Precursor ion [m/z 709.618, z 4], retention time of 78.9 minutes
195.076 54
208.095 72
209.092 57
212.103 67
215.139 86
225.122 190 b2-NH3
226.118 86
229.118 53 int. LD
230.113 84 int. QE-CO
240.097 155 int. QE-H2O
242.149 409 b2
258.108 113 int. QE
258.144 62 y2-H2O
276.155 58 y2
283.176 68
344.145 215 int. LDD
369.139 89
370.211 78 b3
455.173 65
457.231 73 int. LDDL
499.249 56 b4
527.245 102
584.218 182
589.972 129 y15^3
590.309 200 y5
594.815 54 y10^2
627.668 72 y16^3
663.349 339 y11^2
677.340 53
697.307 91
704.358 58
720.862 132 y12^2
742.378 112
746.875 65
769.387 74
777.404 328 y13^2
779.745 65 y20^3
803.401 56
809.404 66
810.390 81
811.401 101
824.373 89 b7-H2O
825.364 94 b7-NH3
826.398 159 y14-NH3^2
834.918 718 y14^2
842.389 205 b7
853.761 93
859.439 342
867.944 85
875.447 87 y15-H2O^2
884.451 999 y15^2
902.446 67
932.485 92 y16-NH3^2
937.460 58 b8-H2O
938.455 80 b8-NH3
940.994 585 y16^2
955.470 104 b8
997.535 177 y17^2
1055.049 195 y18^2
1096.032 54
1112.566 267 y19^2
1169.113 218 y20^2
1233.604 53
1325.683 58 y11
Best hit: LQQELDDLLVDLDHQRQSVSNLEK (0.99)
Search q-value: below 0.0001
Protein match: Myosin-9 (Myh9, Q8VDD5)
Organism: Mus musculus
Observed mass: 2834.443 Da
Residues the ladder does not order: L1-Q2, Q15-V19, S20-L22, E23-K24

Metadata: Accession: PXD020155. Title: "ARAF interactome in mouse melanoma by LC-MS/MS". Species sampled: Mus musculus. Experimental condition: strain: NRAS-mutated mouse melanoma cells; material: cultured melanoma cells; medium: HAM F-12 with 10% fetal bovine serum; extract: anti-ARAF immunoprecipitation, on-bead tryptic digest. Digestion of the proteins employed trypsin. The measurements used Q Exactive HF-X as the mass spectrometer and HCD for fragmentation.